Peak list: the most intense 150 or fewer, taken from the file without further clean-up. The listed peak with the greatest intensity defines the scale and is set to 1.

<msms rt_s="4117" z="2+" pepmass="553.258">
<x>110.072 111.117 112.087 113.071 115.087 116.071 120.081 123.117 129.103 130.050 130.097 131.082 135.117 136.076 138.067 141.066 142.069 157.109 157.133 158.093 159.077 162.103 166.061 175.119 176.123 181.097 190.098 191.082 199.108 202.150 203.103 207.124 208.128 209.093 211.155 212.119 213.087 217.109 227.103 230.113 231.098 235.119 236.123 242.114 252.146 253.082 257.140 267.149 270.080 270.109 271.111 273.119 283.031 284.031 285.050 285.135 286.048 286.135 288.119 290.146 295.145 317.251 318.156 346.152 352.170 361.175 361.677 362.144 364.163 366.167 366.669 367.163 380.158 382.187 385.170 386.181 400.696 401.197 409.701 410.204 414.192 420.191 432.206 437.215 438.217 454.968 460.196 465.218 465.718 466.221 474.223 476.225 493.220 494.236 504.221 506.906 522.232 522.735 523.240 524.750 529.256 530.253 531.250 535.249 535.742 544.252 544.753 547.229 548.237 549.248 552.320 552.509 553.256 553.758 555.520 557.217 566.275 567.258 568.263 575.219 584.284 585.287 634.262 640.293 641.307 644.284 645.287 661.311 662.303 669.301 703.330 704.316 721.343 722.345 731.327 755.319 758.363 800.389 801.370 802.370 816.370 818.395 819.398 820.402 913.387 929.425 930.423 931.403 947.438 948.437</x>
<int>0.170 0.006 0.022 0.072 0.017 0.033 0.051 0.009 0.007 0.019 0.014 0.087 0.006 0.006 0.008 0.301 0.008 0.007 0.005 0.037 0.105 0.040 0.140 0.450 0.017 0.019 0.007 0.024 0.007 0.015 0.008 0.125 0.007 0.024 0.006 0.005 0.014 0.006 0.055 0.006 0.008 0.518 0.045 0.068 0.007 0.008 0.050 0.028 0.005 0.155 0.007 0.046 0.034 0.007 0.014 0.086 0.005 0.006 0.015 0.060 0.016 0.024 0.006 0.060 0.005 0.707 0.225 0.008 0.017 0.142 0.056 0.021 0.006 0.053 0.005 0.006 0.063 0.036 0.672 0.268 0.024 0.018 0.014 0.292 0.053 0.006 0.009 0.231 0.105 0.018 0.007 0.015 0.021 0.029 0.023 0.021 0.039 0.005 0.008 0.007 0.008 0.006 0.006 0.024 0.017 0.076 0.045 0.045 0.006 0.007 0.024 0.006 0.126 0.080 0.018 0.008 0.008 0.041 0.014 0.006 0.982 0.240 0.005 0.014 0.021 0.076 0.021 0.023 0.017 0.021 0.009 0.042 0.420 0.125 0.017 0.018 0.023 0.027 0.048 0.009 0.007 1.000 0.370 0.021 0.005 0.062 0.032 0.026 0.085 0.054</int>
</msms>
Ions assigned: 175.12: y1 +R; 290.15: y2 +D; 437.22: y3 +F; 584.28: y4 +F; 721.34: y5 +H; 361.18: y5^2+; 818.40: y6 +P; 409.70: y6^2+; 947.44: y7 +E; 474.22: y7^2+; 524.75: y8^2+ +T; 159.08: b2 +GT; 288.12: b3 +E; 385.17: b4 +P; 522.23: b5 +H; 669.30: b6 +F; 816.37: b7 +F; 931.40: b8 +D; 157.11: y1-H2O; 158.09: y1-NH3; 273.12: y2-NH3; 420.19: y3-NH3; 566.28: y4-H2O; 567.26: y4-NH3; 703.33: y5-H2O; 704.32: y5-NH3; 352.17: y5-H2O^2+; 800.39: y6-H2O; 801.37: y6-NH3; 400.70: y6-H2O^2+; 929.43: y7-H2O; 465.22: y7-H2O^2+; 141.07: b2-H2O; 270.11: b3-H2O; 367.16: b4-H2O; 504.22: b5-H2O; 913.39: b8-H2O; 131.08: a2; 494.24: a5; 641.31: a6; 544.25: precursor-H2O^2+; 553.26: precursor^2+; 199.11: internal-EP-CO; 203.10: internal-TE-CO; 207.12: internal-PH-CO; 209.09: internal-EP-H2O; 213.09: internal-TE-H2O; 227.10: internal-EP; 231.10: internal-TE; 235.12: internal-PH; 257.14: internal-HF-CO; 267.15: internal-FF-CO; 285.14: internal-HF; 295.15: internal-FF; 346.15: internal-EPH-H2O; 364.16: internal-EPH; 382.19: internal-PHF; 432.21: internal-HFF; 529.26: internal-PHFF; 547.23: internal-HFFD; 644.28: internal-PHFFD; 110.07: H immonium; 112.09: R-NH3 immonium; 120.08: F immonium; 142.07: b2-H2O isotope; 176.12: y1 isotope; 208.13: internal-PH-CO isotope; 236.12: internal-PH isotope; 271.11: b3-H2O isotope; 361.68: y5^2+ isotope; 401.20: y6-H2O^2+ isotope; 410.20: y6^2+ isotope; 438.22: y3 isotope; 465.72: y7-H2O^2+ isotope; 466.22: y7-H2O^2+ 2nd isotope; 523.24: b5 isotope; 544.75: precursor-H2O^2+ isotope; 548.24: internal-HFFD isotope; 553.76: precursor^2+ isotope; 568.26: y4-NH3 isotope; 585.29: y4 isotope; 645.29: internal-PHFFD isotope; 722.35: y5 isotope; 802.37: y6-NH3 isotope; 819.40: y6 isotope; 820.40: y6 2nd isotope; 930.42: y7-H2O isotope; 948.44: y7 isotope
Suggested sequence: GTEPHFFDR (confident, 99%)
Matched intensity: 89%; Backbone bonds with an ion: 8 of 8; Residues the ladder does not order: none

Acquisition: The sample derives from Homo sapiens. Spectra were acquired by HCD fragmentation.